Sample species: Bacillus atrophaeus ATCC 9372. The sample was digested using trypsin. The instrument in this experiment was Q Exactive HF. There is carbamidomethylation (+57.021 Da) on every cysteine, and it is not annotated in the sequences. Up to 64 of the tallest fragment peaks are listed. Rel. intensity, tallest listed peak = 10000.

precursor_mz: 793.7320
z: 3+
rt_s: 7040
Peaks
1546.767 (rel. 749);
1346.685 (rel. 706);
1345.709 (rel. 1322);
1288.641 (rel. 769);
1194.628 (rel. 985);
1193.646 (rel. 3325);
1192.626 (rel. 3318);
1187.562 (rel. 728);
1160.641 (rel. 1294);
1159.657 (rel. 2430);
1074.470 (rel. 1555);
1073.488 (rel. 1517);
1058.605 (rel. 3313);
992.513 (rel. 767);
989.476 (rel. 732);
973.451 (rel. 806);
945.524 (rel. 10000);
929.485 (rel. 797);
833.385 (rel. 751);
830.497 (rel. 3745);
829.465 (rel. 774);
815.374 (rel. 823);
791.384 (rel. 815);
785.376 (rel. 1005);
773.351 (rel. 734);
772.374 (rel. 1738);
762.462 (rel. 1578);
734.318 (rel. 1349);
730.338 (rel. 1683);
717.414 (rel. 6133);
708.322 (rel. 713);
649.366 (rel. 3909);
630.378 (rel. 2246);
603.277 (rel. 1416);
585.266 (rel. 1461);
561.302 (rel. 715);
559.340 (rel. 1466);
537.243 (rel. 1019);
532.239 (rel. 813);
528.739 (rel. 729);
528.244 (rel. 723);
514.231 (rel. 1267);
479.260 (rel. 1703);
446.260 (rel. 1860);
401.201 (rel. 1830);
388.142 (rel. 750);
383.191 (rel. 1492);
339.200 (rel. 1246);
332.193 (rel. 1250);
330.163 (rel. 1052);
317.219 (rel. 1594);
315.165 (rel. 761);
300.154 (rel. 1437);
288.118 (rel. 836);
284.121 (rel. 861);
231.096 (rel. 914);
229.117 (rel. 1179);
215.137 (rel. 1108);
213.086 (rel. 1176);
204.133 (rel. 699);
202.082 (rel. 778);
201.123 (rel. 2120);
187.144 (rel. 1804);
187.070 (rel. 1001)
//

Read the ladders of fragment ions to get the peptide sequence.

Given a precursor m/z of 793.7320 and a charge of 3+, the neutral mass equals 2378.174 Da.

The y series is read from the C-terminus and starts from water plus a proton (19.018):
y ion 317.219: +298.201 = a gap (residues unknown)
y ion 446.260: +129.041 = E
y ion 559.340: +113.080 = L/I
y ion 630.378: +71.038 = A
y ion 717.414: +87.036 = S
y ion 830.497: +113.083 = L/I
y ion 945.524: +115.027 = D
y ion 1058.605: +113.081 = L/I
y ion 1159.657: +101.052 = T
y ion 1345.709: +186.052 = a gap that may be A + D, or E + G (this step gives no order)
y ion 1546.767: +201.058 = a gap that may be N + S (this step gives no order)
Remaining mass between the last y ion and MH+: 832.41 = a gap (residues unknown)

The b ladder begins at 1.007 (a proton) and is read from the N-terminus:
b ion 187.070: +186.063 = a gap that may be W, or A + D, or E + G (this step gives no order)
b ion 300.154: +113.084 = L/I
b ion 401.201: +101.047 = T
b ion 532.239: +131.038 = M
b ion 603.277: +71.038 = A
b ion 734.318: +131.041 = M
b ion 833.385: +99.067 = V

Partial sequence: (186.063 Da)LTMAMV(201.058 Da)(186.052 Da)TLDLSALE(298.201 Da). Any L could be I.

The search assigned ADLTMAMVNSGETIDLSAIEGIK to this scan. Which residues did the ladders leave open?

186.063 Da is AD, whose residues add up to 186.064.
201.058 Da is NS, whose residues add up to 201.075.
186.052 Da is GE, whose residues add up to 186.064.
298.201 Da is GIK, whose residues add up to 298.200.
Calculated mass 2378.171 Da; observed 2378.174 Da.

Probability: 99%
Peaks accounted for: y3 317.219 | y4 446.260 | y5 559.340 | y6 630.378 | y7 717.414 | y8 830.497 | y9 945.524 | y10 1058.605 | y11 1159.657 | y13 1345.709 | y15 1546.767 | b2 187.070 | b3 300.154 | b4 401.201 | b5 532.239 | b6 603.277 | b7 734.318 | b8 833.385 | b4-H2O 383.191 | b5-H2O 514.231 | b6-H2O 585.266 | b8-H2O 815.374 | b11-H2O 1073.488 | b11-NH3 1074.470 | LT-CO internal 187.144 | LS internal 201.123 | NS internal 202.082 | ET-H2O internal 213.086 | LT internal 215.137 | DL internal 229.117 | ET internal 231.096 | GET internal 288.118 | DLT internal 330.163 | NSGE internal 388.142